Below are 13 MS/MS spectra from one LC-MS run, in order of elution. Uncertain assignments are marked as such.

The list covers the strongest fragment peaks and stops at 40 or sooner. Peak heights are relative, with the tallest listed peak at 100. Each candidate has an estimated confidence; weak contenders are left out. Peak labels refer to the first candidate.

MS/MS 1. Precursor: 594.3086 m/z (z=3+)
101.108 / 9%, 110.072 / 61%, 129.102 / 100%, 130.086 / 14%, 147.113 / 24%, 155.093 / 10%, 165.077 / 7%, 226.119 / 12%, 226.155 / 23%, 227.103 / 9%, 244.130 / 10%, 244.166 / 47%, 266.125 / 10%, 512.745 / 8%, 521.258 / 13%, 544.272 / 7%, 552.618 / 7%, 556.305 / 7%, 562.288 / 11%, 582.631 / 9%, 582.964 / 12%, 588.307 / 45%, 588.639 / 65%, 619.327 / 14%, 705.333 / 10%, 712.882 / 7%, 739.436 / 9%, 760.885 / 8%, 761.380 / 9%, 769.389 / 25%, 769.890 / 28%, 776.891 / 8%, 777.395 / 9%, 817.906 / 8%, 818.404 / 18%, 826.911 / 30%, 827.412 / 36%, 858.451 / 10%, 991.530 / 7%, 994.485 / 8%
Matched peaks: 147.113 y1, 244.166 y2, 619.327 y9++, 826.911 y13++, 244.130 b2, 544.272 b5, 705.333 b11++, 817.906 b13++, 129.102 y1-H2O, 130.086 y1-NH3, 226.155 y2-H2O, 760.885 y12-NH3++, 818.404 y13-NH3++, 226.119 b2-H2O, 227.103 b2-NH3, 101.108 a1, 588.307 precursor-H2O+++, 588.639 precursor-NH3+++, 110.072 imm H, 761.380 y12-NH3++ isotope, 827.412 y13++ isotope
Assignment: KDNSVHW(diox)ERPQKPK
Conf.: outside chance, 35%
Could also be: another sequence or form (favoured, 65%)

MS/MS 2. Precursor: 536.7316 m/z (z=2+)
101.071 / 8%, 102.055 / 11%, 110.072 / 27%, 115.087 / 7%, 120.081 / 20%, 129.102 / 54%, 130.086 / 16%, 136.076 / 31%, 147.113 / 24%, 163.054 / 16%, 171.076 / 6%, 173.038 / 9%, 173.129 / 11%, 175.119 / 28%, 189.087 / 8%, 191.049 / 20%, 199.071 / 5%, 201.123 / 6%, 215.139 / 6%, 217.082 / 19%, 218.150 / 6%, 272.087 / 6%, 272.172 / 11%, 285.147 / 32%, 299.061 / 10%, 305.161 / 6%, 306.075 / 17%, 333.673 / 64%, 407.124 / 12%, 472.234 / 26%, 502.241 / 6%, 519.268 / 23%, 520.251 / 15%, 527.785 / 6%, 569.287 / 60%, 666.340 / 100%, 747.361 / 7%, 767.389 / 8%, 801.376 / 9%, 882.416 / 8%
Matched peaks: 175.119 y1, 272.172 y2, 472.234 y4, 569.287 y5, 285.147 y5++, 666.340 y6, 333.673 y6++, 767.389 y7, 882.416 y8, 191.049 b2, 306.075 b3, 407.124 b4, 173.038 b2-H2O, 163.054 a2, 189.087 internal DT-CO, 199.071 internal DT-H2O, 217.082 internal DT
Assignment: SCDTPPPCPR
Conf.: secure, 99%
Backbone bonds with an ion: 7 of 9 | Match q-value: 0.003 | Order not shown by the fragments: S1-C2, P7-C8

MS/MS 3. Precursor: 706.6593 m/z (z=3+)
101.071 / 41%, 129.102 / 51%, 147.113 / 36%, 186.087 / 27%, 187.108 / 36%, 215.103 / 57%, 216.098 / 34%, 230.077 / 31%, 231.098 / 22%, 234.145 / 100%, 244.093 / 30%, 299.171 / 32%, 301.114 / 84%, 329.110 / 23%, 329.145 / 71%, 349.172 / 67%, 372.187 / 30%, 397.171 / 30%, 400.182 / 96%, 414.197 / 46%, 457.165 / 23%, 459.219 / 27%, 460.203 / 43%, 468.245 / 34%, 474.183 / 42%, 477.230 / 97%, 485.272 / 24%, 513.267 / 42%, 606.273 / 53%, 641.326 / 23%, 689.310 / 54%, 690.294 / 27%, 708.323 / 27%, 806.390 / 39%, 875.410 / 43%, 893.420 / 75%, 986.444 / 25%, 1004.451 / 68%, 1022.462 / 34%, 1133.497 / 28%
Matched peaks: none
Assignment: none found

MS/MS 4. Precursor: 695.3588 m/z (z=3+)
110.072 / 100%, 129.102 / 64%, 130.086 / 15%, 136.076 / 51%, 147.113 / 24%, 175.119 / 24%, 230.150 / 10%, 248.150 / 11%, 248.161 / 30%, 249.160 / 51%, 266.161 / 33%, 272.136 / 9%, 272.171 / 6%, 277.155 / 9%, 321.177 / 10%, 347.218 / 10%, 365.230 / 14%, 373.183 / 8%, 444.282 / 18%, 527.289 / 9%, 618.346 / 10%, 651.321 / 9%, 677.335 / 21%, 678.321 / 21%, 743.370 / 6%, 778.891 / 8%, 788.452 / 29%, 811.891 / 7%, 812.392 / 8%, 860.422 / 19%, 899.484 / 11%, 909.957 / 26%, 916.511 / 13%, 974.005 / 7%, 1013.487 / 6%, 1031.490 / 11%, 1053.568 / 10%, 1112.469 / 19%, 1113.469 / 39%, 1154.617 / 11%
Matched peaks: 147.113 y1, 248.161 y2, 444.282 y4, 618.346 y6, 788.452 y8, 916.511 y9, 1053.568 y10, 527.289 y10++, 1154.617 y11, 743.370 y14++, 778.891 y15++, 860.422 y16++, 909.957 y17++, 974.005 y18++, 266.161 b2, 365.230 b3, 1031.490 b9, 129.102 y1-H2O, 130.086 y1-NH3, 230.150 y2-H2O, 899.484 y9-NH3, 248.150 b2-H2O, 347.218 b3-H2O, 1013.487 b9-H2O, 811.891 b15-H2O++, 110.072 imm H, 136.076 imm Y, 812.392 b15-H2O++ isotope
Assignment: HKVYACEVTHQGLSSPVTK
Conf.: secure, 99%
Backbone bonds with an ion: 13 of 18 | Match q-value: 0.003 | Order not shown by the fragments: C6-V8, G12-L13, P16-V17

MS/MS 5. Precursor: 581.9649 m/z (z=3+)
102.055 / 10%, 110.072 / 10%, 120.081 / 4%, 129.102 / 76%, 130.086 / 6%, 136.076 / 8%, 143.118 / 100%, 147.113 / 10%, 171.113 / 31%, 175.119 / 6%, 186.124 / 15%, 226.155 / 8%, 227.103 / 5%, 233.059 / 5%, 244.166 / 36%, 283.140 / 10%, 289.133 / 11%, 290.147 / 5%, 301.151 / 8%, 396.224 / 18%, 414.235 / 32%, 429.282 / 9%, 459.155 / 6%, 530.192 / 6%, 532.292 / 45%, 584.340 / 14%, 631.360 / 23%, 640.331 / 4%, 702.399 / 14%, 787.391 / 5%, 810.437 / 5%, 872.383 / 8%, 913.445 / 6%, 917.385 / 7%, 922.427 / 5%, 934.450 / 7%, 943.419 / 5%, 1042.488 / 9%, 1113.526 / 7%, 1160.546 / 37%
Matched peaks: 147.113 y1, 244.166 y2, 429.282 y4, 532.292 y5, 631.360 y6, 702.399 y7, 934.450 y9, 1160.546 y11, 787.391 y15++, 171.113 b2, 584.340 b6, 810.437 b8, 913.445 b9, 1042.488 b10, 1113.526 b11, 129.102 y1-H2O, 130.086 y1-NH3, 226.155 y2-H2O, 143.118 a2, 186.124 internal GK, 227.103 internal PE, 233.059 internal EC, 289.133 internal CGK, 301.151 internal GDK, 414.235 internal GDKL, 459.155 internal PECE, 530.192 internal PECEA, 102.055 imm E
Assignment: AVGDKLPECEAVCGKPK
Conf.: secure, 99%
Backbone bonds with an ion: 10 of 16 | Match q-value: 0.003 | Order not shown by the fragments: A1-V2, G3-L6, P7-E8, G14-K15

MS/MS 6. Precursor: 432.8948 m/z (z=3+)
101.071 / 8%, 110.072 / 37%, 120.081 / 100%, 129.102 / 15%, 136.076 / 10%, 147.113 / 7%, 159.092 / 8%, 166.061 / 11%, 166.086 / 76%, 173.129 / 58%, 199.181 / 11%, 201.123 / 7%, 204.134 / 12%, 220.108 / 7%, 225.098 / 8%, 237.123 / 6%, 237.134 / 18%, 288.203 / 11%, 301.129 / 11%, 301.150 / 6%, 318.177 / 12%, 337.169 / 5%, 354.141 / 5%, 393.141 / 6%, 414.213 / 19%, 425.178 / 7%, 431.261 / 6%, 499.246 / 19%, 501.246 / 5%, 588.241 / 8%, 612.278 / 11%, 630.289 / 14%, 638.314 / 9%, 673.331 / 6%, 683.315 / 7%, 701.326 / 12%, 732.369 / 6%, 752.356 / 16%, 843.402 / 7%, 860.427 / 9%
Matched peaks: 147.113 y1, 204.134 y2, 318.177 y3, 431.261 y4, 732.369 y6, 860.427 y7, 499.246 y8++, 201.123 b2, 129.102 y1-H2O, 301.150 y3-NH3, 843.402 y7-NH3, 173.129 a2, 414.213 internal WLN, 101.071 imm Q, 110.072 imm H, 159.092 imm W
Assignment: TVVHQDWLNGK
Conf.: secure, 99%
Backbone bonds with an ion: 8 of 10 | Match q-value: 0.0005 | Peptide ends: one end was not made by the enzyme | Order not shown by the fragments: T1-V2, D6-W7

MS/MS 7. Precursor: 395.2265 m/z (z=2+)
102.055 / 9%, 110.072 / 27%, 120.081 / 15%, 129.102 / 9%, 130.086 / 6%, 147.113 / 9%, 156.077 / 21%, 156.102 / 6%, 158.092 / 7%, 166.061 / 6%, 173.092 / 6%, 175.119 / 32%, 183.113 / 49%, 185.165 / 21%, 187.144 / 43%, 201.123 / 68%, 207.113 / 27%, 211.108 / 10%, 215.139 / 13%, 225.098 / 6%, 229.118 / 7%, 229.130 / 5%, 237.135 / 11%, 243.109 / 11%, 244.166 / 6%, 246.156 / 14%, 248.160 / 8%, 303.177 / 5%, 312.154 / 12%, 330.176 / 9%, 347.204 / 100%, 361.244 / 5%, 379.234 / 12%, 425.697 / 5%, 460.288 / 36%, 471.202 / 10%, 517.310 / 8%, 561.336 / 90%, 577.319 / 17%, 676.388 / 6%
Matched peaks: 175.119 y1, 246.156 y2, 347.204 y3, 460.288 y4, 561.336 y5, 229.118 b2, 158.092 y1-NH3, 229.130 y2-NH3, 330.176 y3-NH3, 211.108 b2-H2O, 312.154 b3-H2O, 102.055 a1, 201.123 a2, 173.092 internal TA, 187.144 internal TI-CO, 215.139 internal TI
Assignment: EVTITAR
Conf.: secure, 99%
Backbone bonds with an ion: 5 of 6 | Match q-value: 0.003 | Peptide ends: one end was not made by the enzyme | Order not shown by the fragments: E1-V2

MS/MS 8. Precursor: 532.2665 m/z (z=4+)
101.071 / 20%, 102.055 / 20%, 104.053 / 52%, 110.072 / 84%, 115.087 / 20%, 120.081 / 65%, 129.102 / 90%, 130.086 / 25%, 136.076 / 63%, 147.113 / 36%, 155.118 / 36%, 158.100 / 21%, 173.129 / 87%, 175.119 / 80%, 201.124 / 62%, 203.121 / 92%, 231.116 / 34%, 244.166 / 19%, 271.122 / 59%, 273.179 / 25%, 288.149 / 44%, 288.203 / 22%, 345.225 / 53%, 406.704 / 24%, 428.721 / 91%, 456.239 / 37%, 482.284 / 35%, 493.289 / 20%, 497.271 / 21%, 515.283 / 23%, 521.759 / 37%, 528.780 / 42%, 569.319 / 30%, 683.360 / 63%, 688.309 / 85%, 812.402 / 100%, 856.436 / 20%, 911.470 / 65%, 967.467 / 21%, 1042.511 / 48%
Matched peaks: 175.119 y1, 288.203 y2, 345.225 y3, 482.284 y4, 569.319 y5, 683.360 y6, 812.402 y7, 406.704 y7++, 911.470 y8, 456.239 y8++, 1042.511 y9, 521.759 y9++, 288.149 b2, 688.309 b6, 271.122 b2-NH3, 967.467 b9-H2O, 173.129 internal TV-CO, 201.124 internal TV, 203.121 internal VM-CO, 231.116 internal VM, 102.055 imm E, 104.053 imm M, 110.072 imm H
Assignment: MRPSTDT(-h2o)ITVMVENSHGLR
Conf.: uncertain, 45%
Could also be: MRPSTDTIT(-h2o)VMVENSHGLR (uncertain, 40%); another sequence or form (outside chance, 15%)

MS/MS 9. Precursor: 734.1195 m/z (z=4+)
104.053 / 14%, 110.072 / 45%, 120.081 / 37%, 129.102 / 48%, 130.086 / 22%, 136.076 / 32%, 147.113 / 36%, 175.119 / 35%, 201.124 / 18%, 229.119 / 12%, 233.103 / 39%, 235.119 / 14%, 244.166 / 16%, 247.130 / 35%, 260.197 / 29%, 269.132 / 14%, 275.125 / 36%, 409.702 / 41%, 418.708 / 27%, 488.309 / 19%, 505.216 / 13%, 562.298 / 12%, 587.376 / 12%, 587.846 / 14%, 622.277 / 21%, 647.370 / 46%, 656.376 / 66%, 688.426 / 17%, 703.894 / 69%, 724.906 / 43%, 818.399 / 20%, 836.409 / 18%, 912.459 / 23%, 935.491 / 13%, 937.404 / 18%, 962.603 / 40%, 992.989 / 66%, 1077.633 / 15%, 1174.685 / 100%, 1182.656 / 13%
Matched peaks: 147.113 y1, 260.197 y2, 488.309 y4, 587.376 y5, 688.426 y6, 935.491 y8, 992.989 y16++, 622.277 b5, 836.409 b7, 418.708 b7++, 129.102 y1-H2O, 130.086 y1-NH3, 818.399 b7-H2O, 409.702 b7-H2O++, 104.053 imm M, 110.072 imm H, 120.081 imm F, 136.076 imm Y
Assignment: M(ox)SLHHLTIPYFRDEELSC(cam)TVVELK
Conf.: favoured, 75%
Could also be: MSLHH(ox)LTIPYFRDEELSC(cam)TVVELK (outside chance, 5%); MSLH(ox)HLTIPYFRDEELSC(cam)TVVELK (outside chance, 5%)

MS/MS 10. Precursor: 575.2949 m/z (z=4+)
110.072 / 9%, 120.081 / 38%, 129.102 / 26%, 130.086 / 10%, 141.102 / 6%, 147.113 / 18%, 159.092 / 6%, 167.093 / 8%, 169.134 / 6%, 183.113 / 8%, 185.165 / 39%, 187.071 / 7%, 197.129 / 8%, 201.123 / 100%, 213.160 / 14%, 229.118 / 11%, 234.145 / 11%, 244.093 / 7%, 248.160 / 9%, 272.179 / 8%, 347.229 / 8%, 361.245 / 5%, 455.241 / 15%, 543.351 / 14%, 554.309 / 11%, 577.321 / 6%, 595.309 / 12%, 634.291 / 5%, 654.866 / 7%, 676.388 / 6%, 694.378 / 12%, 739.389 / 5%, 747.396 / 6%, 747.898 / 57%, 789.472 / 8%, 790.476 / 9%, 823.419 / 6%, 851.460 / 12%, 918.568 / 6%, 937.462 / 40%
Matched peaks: 147.113 y1, 234.145 y2, 347.229 y3, 543.351 y5, 272.179 y5++, 455.241 b3, 554.309 b4, 129.102 y1-H2O, 130.086 y1-NH3, 110.072 imm H, 120.081 imm F
Assignment: FLH(cam)VPDTFEGHFDGVPVISK
Conf.: uncertain, 40%
Could also be: another sequence or form (uncertain, 60%)

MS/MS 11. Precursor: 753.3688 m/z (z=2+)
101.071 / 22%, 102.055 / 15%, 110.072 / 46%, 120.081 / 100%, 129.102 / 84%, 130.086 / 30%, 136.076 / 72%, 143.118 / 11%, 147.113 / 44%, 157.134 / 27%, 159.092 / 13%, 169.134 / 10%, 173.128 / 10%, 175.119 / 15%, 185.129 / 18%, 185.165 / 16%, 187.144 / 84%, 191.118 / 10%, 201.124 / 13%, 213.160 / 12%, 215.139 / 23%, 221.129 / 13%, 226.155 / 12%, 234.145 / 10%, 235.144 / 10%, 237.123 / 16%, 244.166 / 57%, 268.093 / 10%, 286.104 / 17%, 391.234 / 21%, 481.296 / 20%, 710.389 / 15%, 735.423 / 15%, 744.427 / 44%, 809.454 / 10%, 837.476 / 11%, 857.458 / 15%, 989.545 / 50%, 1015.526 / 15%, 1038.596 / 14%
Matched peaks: 147.113 y1, 244.166 y2, 391.234 y3, 710.389 y6, 857.458 y7, 1015.526 y9, 215.139 b2, 129.102 y1-H2O, 130.086 y1-NH3, 226.155 y2-H2O, 187.144 a2, 102.055 imm E, 120.081 imm F, 136.076 imm Y
Assignment: TIEM(ox)SAFGYVFPK
Conf.: secure, 99%
Backbone bonds with an ion: 7 of 12 | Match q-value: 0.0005 | Peptide ends: one end was not made by the enzyme | Order not shown by the fragments: T1-I2, E3-M4, S5-A6, G8-V10

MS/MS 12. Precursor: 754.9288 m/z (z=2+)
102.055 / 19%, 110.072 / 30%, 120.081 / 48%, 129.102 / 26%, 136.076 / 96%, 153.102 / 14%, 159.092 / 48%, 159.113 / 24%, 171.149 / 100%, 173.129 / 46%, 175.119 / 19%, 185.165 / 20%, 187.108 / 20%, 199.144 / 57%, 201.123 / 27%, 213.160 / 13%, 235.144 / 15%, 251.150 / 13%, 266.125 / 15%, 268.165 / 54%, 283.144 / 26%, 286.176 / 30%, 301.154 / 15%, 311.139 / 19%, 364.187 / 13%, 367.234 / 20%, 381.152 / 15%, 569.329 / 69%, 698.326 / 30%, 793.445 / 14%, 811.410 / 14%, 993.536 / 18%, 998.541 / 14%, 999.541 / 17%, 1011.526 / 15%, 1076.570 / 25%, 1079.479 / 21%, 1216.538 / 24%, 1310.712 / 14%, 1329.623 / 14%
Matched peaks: 698.326 y5, 811.410 y6, 1011.526 y8, 1310.712 y11, 199.144 b2, 286.176 b3, 268.165 b3-H2O, 367.234 b4-H2O, 171.149 a2, 381.152 internal HQD, 110.072 imm H, 159.092 imm W
Assignment: VVSVLTVLHQDWL
Conf.: probable, 90%
Backbone bonds with an ion: 5 of 12 | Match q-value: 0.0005 | Peptide ends: one end was not made by the enzyme | Order not shown by the fragments: V4-L5, T6-V7, H9-L13

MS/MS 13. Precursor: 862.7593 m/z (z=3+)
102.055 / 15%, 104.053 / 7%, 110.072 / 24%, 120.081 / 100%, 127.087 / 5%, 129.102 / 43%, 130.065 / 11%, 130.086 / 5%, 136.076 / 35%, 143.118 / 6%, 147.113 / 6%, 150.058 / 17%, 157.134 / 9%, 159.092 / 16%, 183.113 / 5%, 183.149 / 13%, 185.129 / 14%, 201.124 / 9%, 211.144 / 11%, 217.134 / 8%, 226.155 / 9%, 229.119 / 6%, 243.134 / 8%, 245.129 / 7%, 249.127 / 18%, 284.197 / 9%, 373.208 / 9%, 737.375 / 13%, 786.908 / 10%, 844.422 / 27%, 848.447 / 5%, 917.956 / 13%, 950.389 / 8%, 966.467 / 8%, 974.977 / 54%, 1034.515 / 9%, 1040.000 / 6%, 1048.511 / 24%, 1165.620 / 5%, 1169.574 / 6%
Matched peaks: 150.058 y1, 249.127 y2, 848.447 b7, 1165.620 b10, 737.375 b13++, 786.908 b14++, 844.422 b15++, 917.956 b16++, 974.977 b17++, 1048.511 b18++, 1169.574 b20++, 966.467 b17-NH3++, 1040.000 b18-NH3++, 183.149 internal PL-CO, 201.124 internal EV-CO, 211.144 internal PL, 217.134 internal FP-CO, 229.119 internal EV, 243.134 internal LE, 245.129 internal FP, 102.055 imm E, 104.053 imm M, 110.072 imm H, 120.081 imm F, 136.076 imm Y
Assignment: GRFPLYNLGFGHNVDFNFLEVM
Conf.: probable, 90%
Backbone bonds with an ion: 10 of 21 | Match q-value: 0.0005 | Peptide ends: one end was not made by the enzyme | Order not shown by the fragments: G1-N7, L8-F10, G11-N13, L19-E20

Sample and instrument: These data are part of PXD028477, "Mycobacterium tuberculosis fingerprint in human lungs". Organisms in this study: Homo sapiens and Mycobacterium tuberculosis H37Rv. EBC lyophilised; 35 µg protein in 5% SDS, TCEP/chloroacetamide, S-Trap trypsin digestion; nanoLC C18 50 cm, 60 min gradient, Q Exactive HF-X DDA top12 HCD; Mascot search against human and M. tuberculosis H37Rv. The sample: material: exhaled breath condensate; extract: total protein, trypsin digest. Protease used: trypsin. Mass spectrometer: Q Exactive HF-X.